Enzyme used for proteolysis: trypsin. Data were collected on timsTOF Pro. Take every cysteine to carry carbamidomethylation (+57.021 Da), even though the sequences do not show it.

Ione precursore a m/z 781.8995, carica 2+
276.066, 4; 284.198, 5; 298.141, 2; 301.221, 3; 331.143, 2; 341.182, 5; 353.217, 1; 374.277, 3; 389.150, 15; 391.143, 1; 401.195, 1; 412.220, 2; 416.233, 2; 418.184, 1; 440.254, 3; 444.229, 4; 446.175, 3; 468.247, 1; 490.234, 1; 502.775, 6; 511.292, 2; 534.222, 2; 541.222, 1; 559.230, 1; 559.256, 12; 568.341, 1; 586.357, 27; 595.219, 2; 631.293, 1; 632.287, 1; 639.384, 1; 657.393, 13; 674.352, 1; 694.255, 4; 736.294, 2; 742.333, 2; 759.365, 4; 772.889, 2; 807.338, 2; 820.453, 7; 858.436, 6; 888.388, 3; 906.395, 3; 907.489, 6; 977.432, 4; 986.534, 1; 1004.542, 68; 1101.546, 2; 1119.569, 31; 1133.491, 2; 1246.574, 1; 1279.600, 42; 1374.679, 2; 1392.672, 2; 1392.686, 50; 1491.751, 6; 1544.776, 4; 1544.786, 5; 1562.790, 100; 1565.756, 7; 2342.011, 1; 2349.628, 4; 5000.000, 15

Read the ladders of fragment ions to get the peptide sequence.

The uncharged mass of the precursor at m/z 781.8995 (2+) is 1561.784 Da.

Here is the y series, read from the C-terminus and starting from water plus a proton (19.018):
y(n) 374.277: +355.259 = a gap, left open
y(n) 586.357: +212.080 = a gap that could be D + P
y(n) 657.393: +71.036 = A
y(n) 820.453: +163.060 = Y
y(n) 907.489: +87.036 = S
y(n) 1004.542: +97.053 = P
y(n) 1119.569: +115.027 = D
y(n) 1279.600: +160.031 = C(+57.02)
y(n) 1392.686: +113.086 = L/I
y(n) 1491.751: +99.065 = V
What is left from the last y ion to MH+: 71.04 = A

b series | from N-terminus | start H+ (1.007):
b(n) 284.198: +283.191 = a gap, left open
b(n) 444.229: +160.031 = C(+57.02)
b(n) 559.256: +115.027 = D
b(n) 906.395: +347.139 = a gap, left open
b(n) 977.432: +71.037 = A

Combined: AVLCDPSYA(212.080 Da)(355.259 Da). These steps give only the mass of each gap. Read L as L or I.

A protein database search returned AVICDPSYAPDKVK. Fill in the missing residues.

PD accounts for the 212.080 gap (calc. 212.080).
KVK accounts for the 355.259 gap (calc. 355.258).
Calculated mass 1561.781 Da; observed 1561.784 Da.

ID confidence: confident, 99%
Ions assigned: int(CD) (276.066) | b3 (284.198) | int(PDK) (341.182) | y3 (374.277) | int(ICD) (389.150) | int(APDK) (412.220) | a4 (416.233) | int(PDKV) (440.254) | b4 (444.229) | y9 2+ (502.775) | b5 (559.256) | y5-H2O (568.341) | y5 (586.357) | y11-H2O 2+ (631.293) | y6-H2O (639.384) | y6 (657.393) | p-H2O 2+ (772.889) | y7 (820.453) | b8-H2O (888.388) | b8 (906.395) | y8 (907.489) | b9 (977.432) | y9-H2O (986.534) | y9 (1004.542) | y10 (1119.569) | y11 (1279.600) | y12-H2O (1374.679) | y12 (1392.686) | y13 (1491.751) | p (1562.790)